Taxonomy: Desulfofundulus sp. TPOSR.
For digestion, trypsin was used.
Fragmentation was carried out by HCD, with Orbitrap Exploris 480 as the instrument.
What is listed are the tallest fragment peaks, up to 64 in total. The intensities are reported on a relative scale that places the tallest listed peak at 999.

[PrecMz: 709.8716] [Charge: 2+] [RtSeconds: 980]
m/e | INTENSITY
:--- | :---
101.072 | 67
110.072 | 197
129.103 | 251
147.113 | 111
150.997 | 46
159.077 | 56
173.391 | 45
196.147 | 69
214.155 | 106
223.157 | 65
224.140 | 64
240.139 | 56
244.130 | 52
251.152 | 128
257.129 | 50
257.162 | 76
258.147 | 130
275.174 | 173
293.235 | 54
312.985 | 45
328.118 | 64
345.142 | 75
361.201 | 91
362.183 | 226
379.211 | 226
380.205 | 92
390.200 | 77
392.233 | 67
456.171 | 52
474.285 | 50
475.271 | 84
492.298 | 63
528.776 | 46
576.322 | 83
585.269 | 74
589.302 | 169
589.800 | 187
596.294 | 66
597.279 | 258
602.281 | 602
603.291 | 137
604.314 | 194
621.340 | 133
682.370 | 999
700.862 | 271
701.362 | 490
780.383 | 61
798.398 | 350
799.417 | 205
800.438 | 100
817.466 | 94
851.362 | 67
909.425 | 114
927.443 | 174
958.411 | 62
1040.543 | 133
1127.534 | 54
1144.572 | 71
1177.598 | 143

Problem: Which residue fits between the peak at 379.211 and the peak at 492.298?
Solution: For a gap of 113.087, the match is leucine or isoleucine (L/I), with residue mass 113.084.

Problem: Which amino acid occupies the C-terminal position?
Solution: Lysine [K].

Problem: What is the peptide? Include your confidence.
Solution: QIHIEPVPDDQK, probability 99%

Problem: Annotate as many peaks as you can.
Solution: 602.28 y5 | 701.36 precursor-NH3^2 | 798.40 y7 | 700.86 precursor-H2O^2 | 129.10 y1-H2O | 362.18 b3-NH3 | 379.21 b3 | 110.07 imm(H) | 604.31 b5-NH3 | 589.80 y10^2+i | 927.44 y8 | 275.17 y2 | 589.30 y10^2 | 1177.60 y10 | 621.34 b5 | 1040.54 y9 | 258.15 y2-NH3 | 251.15 int. IH | 909.43 y8-H2O | 147.11 y1 | 214.16 a2 | 800.44 b7-NH3 | 817.47 b7 | 361.20 b3-H2O | 475.27 b4-NH3 | 390.20 y3 | 257.16 y2-H2O | 1144.57 b10 | 101.07 a1 | 223.16 int. IH-CO | 328.12 int. PDD | 224.14 b2-H2O | 492.30 b4 | 780.38 y7-H2O | 1127.53 b10-NH3 | 474.29 b4-H2O

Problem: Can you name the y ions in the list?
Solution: y1, y2, y3, y5, y7, y8, y9 and y10.

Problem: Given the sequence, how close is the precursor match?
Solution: The m/z should be 709.8673 in theory, so the error is +6.0 ppm.

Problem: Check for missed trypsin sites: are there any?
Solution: Zero missed sites.